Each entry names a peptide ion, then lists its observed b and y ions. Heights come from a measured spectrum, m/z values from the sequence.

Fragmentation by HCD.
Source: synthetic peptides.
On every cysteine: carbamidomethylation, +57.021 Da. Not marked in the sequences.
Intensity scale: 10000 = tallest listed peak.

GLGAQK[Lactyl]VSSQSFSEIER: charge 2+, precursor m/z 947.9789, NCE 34
171.113   580 <b2+>
175.119   3484 <y1+>
228.134   2386 <b3+>
299.171   823 <b4+>
304.162   644 <y2+>
417.246   1350 <y3+>
427.230   540 <b5+>
546.288   783 <y4+>
627.346   524 <b6+>
633.320   765 <y5+>
675.338   206 <b13++>
726.414   253 <b7+>
780.389   812 <y6+>
867.421   2098 <y7+>
995.479   1050 <y8+>
1082.511   2588 <y9+>
1169.543   10000 <y10+>
1268.612   5581 <y11+>
1468.728   2585 <y12+>
1596.786   569 <y13+>

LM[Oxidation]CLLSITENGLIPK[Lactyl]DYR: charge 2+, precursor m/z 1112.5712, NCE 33
175.119   4871 <y1+>
261.127   1464 <b2+>
338.182   5850 <y2+>
750.378   10000 <y5+>
863.462   1768 <y6+>
1147.611   1704 <y9+>
1377.701   2454 <y11+>
1577.817   3127 <y13+>

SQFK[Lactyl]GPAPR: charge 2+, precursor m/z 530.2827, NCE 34
175.119   419 <y1+>
216.098   5845 <b2+>
272.172   1193 <y2+>
343.209   190 <y3+>
349.203   310 <y6++>
363.166   887 <b3+>
422.737   661 <y7++>
440.262   2428 <y4+>
486.767   48 <y8++>
497.283   10000 <y5+>
563.282   115 <b4+>
620.304   53 <b5+>
697.399   5029 <y6+>
844.468   9644 <y7+>
972.526   55 <y8+>

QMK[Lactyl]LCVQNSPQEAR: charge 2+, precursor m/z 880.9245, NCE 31
175.119   3855 <y1+>
246.156   4514 <y2+>
260.106   2861 <b2+>
375.199   1417 <y3+>
460.222   8208 <b3+>
503.257   749 <y4+>
573.307   2108 <b4+>
594.775   257 <y10++>
600.310   8506 <y5+>
687.342   6123 <y6+>
693.829   58 <b11++>
801.385   8027 <y7+>
929.444   10000 <y8+>
960.464   117 <b7+>
1028.512   7266 <y9+>
1074.507   15 <b8+>
1258.592   216 <b10+>
1386.650   140 <b11+>

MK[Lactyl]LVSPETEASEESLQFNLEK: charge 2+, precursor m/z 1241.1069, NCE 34
147.113   556 <y1+>
332.164   10000 <b2+>
445.248   7451 <b3+>
503.282   667 <y4+>
544.316   1100 <b4+>
650.351   531 <y5+>
778.409   1467 <y6+>
891.493   576 <y7+>
978.525   877 <y8+>
1107.568   947 <y9+>
1236.611   614 <y10+>
1323.643   1149 <y11+>
1394.680   620 <y12+>
1590.720   550 <b14+>
1624.770   763 <y14+>
1850.865   1450 <y16+>
1937.897   512 <y17+>

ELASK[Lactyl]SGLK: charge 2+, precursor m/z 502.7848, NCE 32
147.113   3323 <y1+>
243.134   2734 <b2+>
260.197   312 <y2+>
302.687   147 <y5++>
314.171   187 <b3+>
317.218   1246 <y3+>
346.203   1711 <y6++>
381.721   2052 <y7++>
404.250   3159 <y4+>
604.366   3066 <y5+>
691.398   6650 <y6+>
745.373   120 <b7+>
762.436   10000 <y7+>
858.457   109 <b8+>
875.520   530 <y8+>

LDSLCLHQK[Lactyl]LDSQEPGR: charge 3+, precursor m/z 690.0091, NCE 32
175.119   10000 <y1+>
229.118   4099 <b2+>
232.140   3347 <y2+>
329.193   5718 <y3+>
458.236   2732 <y4+>
586.294   2659 <y5+>
673.326   8130 <y6+>
683.839   1085 <y11++>
740.381   1838 <y12++>
788.353   4937 <y7+>
839.408   278 <b7+>
870.417   894 <b14++>
876.939   1326 <y14++>
901.437   2339 <y8+>
947.454   1094 <b16++>
967.467   1521 <b8+>
977.968   352 <y16++>
1229.612   1454 <y10+>

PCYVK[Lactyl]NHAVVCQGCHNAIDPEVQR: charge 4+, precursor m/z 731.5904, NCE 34
175.119   1357 <y1+>
258.091   91 <b2+>
303.178   247 <y2+>
314.674   142 <y5++>
402.246   756 <y3+>
510.239   1820 <b12+++>
531.289   137 <y4+>
589.799   591 <y10++>
628.341   10000 <y5+>
735.341   163 <y19+++>
743.368   1479 <y6+>
856.452   1217 <y7+>
927.489   1166 <y8+>
1041.532   1716 <y9+>
1090.993   223 <b18++>
1102.508   417 <y19++>
1178.591   427 <y10+>
1395.643   138 <y12+>

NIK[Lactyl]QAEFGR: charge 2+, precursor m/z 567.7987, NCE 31
175.119   1597 <y1+>
228.134   1615 <b2+>
232.140   839 <y2+>
254.629   17 <y4++>
290.148   27 <y5++>
379.209   2043 <y3+>
428.250   2015 <b3+>
454.235   1794 <y7++>
508.251   1371 <y4+>
510.777   316 <y8++>
556.309   77 <b4+>
579.289   4846 <y5+>
627.346   158 <b5+>
707.347   6416 <y6+>
756.389   125 <b6+>
907.463   10000 <y7+>
1020.547   104 <y8+>

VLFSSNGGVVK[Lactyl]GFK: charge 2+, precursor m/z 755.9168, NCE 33
147.113   5161 <y1+>
213.160   10000 <b2+>
294.181   1082 <y2+>
351.203   3496 <y3+>
551.319   5537 <y4+>
650.387   3188 <y5+>
806.477   1912 <y7+>
863.499   5366 <y8+>
977.541   2372 <y9+>
1064.573   3528 <y10+>
1151.605   4570 <y11+>
1298.674   4417 <y12+>

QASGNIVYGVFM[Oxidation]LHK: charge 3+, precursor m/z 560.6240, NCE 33
147.113   1328 <y1+>
200.103   922 <b2+>
284.172   3335 <y2+>
287.135   221 <b3+>
344.156   174 <b4+>
346.183   870 <y5++>
395.718   594 <y6++>
397.256   1440 <y3+>
424.228   1204 <y7++>
458.199   2620 <b5+>
505.760   3049 <y8++>
544.291   1335 <y4+>
555.294   711 <y9++>
571.283   3525 <b6+>
611.836   293 <y10++>
670.352   808 <b7+>
691.360   5137 <y5+>
697.368   131 <y12++>
790.428   1453 <y6+>
847.449   7993 <y7+>
890.437   151 <b9+>
989.505   193 <b10+>
1010.513   10000 <y8+>
1109.581   1971 <y9+>

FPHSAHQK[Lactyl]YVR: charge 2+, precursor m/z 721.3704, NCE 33
175.119   893 <y1+>
245.128   497 <b2+>
274.187   206 <y2+>
382.187   1031 <b3+>
437.251   443 <y3+>
451.746   851 <y6++>
469.219   362 <b4+>
487.264   208 <y7++>
530.780   1214 <y8++>
540.257   265 <b5+>
599.310   10000 <y9++>
637.367   637 <y4+>
647.836   3291 <y10++>
765.425   1361 <y5+>
902.484   3088 <y6+>
973.521   3135 <y7+>
1060.553   5498 <y8+>
1197.612   3135 <y9+>
1267.622   134 <b10+>
1294.665   205 <y10+>

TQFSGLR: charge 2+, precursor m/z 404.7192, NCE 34
175.119   3208 <y1+>
216.632   146 <y4++>
230.114   2308 <b2+>
288.203   319 <y2+>
290.166   47 <y5++>
345.224   1328 <y3+>
377.182   82 <b3+>
432.257   4326 <y4+>
579.325   10000 <y5+>
707.383   577 <y6+>

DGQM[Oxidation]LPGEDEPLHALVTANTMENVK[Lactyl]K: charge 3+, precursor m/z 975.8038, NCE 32
147.113   3926 <y1+>
301.114   4463 <b3+>
347.229   2032 <y2+>
446.297   319 <y3+>
448.150   10000 <b4+>
461.239   306 <y7++>
560.340   1990 <y4+>
561.234   2827 <b5+>
658.286   552 <b6+>
689.383   1271 <y5+>
820.423   1327 <y6+>
870.969   309 <y15++>
910.430   2476 <b17++>
919.496   1100 <y16++>
1035.514   426 <y8+>
1041.530   754 <y18++>
1119.014   758 <b21++>
1134.562   1571 <y20++>
1183.089   6821 <y21++>
1207.599   2710 <y10+>
1239.631   1735 <y22++>
1306.667   1636 <y11+>
1313.149   155 <y23++>
1419.751   1420 <y12+>
1490.788   330 <y13+>
1627.847   989 <y14+>
1837.984   91 <y16+>